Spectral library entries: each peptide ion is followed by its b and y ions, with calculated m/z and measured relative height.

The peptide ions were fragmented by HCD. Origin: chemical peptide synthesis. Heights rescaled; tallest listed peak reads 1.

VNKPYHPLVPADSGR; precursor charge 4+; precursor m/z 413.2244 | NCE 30
434.199	1.000 y4
319.172	0.940 y3
524.801	0.800 b9^2
475.266	0.770 b8^2
505.237	0.300 y5
739.389	0.300 b6
232.140	0.230 y2
175.119	0.190 y1
214.119	0.160 b2
602.289	0.160 y6
301.648	0.150 y6^2
418.724	0.140 b7^2
370.198	0.120 b6^2
949.525	0.100 b8
160.090	0.040 y3^2

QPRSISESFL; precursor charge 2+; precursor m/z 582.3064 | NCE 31
885.442	1.000 b8
279.170	0.430 y2
798.410	0.410 b7
132.102	0.320 y1
1032.511	0.320 b9
516.759	0.110 b9^2
669.368	0.100 b6
782.393	0.090 y7
443.225	0.050 b8^2

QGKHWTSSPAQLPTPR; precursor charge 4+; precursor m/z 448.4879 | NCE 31
470.272	1.000 y4
456.720	0.240 b8^2
235.640	0.190 y4^2
540.765	0.170 b10^2
272.172	0.140 y2
583.356	0.140 y5
175.119	0.100 y1
373.219	0.080 y3
604.794	0.080 b11^2
505.246	0.040 b9^2
226.124	0.020 b4^2
637.320	0.020 b5
711.415	0.020 y6
912.432	0.020 b8
1080.522	0.020 b10

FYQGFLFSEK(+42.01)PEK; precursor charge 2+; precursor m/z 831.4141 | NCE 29
373.208	1.000 y3
906.457	0.950 y7
1223.631	0.940 y10
759.388	0.730 y6
1019.541	0.700 y8
543.314	0.400 y4
311.139	0.350 b2
1166.609	0.300 y9
1351.689	0.240 y11
439.198	0.200 b3
496.219	0.160 b4
672.356	0.140 y5
147.113	0.100 y1
643.287	0.090 b5
676.348	0.090 y11^2
276.155	0.050 y2
756.372	0.050 b6
645.314	0.020 b10^2
757.880	0.020 y12^2
903.440	0.020 b7
510.274	0.010 y8^2